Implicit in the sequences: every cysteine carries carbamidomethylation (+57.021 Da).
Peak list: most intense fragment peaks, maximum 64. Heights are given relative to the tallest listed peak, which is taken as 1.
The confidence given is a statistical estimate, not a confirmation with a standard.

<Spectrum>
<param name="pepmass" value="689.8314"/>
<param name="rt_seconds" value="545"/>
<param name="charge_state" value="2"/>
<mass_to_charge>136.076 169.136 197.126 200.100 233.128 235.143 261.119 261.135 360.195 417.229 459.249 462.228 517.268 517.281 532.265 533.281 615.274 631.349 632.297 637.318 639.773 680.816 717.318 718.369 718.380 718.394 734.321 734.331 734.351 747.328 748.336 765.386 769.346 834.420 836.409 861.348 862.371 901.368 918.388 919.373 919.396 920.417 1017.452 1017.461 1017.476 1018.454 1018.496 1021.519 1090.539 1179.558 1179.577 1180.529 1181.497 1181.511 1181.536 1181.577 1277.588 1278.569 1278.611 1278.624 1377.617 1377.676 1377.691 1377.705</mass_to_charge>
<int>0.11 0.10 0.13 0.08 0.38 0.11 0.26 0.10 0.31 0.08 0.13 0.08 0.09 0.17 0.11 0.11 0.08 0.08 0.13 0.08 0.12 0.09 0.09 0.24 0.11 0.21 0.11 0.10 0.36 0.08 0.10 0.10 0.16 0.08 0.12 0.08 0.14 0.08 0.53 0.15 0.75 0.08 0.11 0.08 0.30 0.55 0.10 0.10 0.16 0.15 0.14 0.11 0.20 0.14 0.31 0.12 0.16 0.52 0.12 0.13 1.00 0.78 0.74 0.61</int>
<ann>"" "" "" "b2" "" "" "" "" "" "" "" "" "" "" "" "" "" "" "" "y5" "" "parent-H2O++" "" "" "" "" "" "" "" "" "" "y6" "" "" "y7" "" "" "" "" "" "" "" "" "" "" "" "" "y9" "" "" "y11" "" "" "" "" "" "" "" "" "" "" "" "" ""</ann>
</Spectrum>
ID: AQGTGQAQFLSDR (confidence 0.90)
PTMs: none | Backbone bonds with an ion: 5 of 12 | Residues the ladder does not order: A1-Q2, G3-T4, G5-Q6, F9-R13

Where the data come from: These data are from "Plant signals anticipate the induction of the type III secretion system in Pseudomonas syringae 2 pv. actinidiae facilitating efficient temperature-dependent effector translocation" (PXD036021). Sample species: Pseudomonas syringae. Proteolysis was carried out with trypsin. What were the spectra measured on? TripleTOF 5600.